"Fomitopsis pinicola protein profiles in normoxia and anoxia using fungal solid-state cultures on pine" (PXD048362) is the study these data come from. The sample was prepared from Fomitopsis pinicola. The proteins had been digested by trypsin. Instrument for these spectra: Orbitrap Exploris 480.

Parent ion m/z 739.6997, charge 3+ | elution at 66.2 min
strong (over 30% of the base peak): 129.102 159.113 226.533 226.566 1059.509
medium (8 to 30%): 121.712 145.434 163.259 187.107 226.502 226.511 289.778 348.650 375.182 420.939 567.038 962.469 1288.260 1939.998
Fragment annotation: y8+ = 962.469 | y9+ +P = 1059.509 | b2+ +SV = 187.107 | y1-H2O+ = 129.102 | a2+ = 159.113
Proposed peptide: SVEGFLNADPKPSWNGEELK
Estimated confidence: 60%
Competing matches: n/a